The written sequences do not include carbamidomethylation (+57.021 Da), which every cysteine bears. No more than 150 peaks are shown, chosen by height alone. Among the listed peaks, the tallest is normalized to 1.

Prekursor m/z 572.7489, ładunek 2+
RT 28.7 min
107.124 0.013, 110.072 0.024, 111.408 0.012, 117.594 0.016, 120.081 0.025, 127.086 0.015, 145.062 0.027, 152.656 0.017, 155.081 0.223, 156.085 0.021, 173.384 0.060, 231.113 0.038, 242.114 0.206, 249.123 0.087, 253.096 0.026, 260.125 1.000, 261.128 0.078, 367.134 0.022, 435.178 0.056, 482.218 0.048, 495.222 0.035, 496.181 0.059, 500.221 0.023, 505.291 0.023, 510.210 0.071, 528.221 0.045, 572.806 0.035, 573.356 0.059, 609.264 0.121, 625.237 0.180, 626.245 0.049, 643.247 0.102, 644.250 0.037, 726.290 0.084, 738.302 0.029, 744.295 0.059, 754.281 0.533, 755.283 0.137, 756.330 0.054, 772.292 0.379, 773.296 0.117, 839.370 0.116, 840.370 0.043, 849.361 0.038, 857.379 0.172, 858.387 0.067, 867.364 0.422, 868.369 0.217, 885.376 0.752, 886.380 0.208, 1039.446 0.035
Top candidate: EFGGHDELPGS [almost certain, 99%]
PTMs: none
Precursor mass error: -0.0 ppm
Bonds covered: 5 of 10
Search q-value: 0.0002
Organism: Ferrimicrobium acidiphilum
Measured neutral mass: 1143.483 Da
Stretches of unproven order: E1-H5, P9-G10
Identified fragments: 260.125 = y3; 528.221 = b5; 643.247 = b6; 772.292 = b7; 885.376 = b8; 1039.446 = b10; 145.062 = y2-H2O; 242.114 = y3-H2O; 510.210 = b5-H2O; 625.237 = b6-H2O; 754.281 = b7-H2O; 867.364 = b8-H2O; 249.123 = a2; 744.295 = a7; 857.379 = a8; 127.086 = int PG-CO; 155.081 = int PG; 253.096 = int HD; 495.222 = int HDEL; 110.072 = immonium H; 120.081 = immonium F; 156.085 = int PG M+1; 261.128 = y3 M+1; 626.245 = b6-H2O M+1; 644.250 = b6 M+1; 755.283 = b7-H2O M+1; 773.296 = b7 M+1; 858.387 = a8 M+1; 868.369 = b8-H2O M+1; 886.380 = b8 M+1

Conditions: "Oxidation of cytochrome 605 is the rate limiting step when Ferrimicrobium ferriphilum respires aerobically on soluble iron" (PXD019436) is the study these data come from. Sample species: Ferrimicrobium acidiphilum DSM 19497. Sample conditions: strain: DSM 19497; material: cells. For digestion, trypsin was used. Fragment spectra were generated by HCD and measured on Orbitrap Fusion.